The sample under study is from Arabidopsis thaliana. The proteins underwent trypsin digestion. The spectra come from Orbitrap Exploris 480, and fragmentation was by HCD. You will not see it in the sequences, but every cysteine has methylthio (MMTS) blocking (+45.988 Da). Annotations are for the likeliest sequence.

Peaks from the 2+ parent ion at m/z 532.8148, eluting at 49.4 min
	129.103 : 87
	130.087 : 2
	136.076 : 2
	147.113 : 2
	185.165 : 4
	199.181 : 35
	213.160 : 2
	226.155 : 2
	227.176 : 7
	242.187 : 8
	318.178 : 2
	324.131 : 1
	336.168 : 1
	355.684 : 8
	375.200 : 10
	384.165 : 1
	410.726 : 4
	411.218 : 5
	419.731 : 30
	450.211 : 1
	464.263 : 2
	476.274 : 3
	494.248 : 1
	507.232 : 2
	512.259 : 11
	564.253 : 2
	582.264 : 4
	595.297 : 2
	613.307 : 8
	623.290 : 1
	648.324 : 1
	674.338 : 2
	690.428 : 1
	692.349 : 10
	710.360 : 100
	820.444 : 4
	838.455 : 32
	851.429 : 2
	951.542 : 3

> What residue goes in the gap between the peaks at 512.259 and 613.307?
A difference of 101.048 is observed; it matches threonine (T), residue mass 101.048.

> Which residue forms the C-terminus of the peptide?
Lysine [K].

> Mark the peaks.
y1-18	129.103
y1-17	130.087
y1	147.113
a2	199.181
internal KP	226.155
b2	227.176
internal IK	242.187
y4	318.178
internal PTH	336.168
y8(2+)	355.684
y5	375.200
y9-18(2+)	410.726
y9-17(2+)	411.218
y9(2+)	419.731
internal PTHGG	450.211
internal KPTH	464.263
y10(2+)	476.274
internal PTHGGG	507.232
y6	512.259
y7-18	595.297
y7	613.307
b6	690.428
y8-18	692.349
y8	710.360
y9-18	820.444
y9	838.455
y10	951.542

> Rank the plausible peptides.
1. IIKPTHGGGGK (confidence 99%)

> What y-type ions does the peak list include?
y1, y4, y5, y6, y7, y8, y9 and y10.

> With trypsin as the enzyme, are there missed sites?
No missed cleavages.

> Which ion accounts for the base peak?
At m/z 710.360 the ion is y8, which denotes the last 8 residues (PTHGGGGK), charge 1+.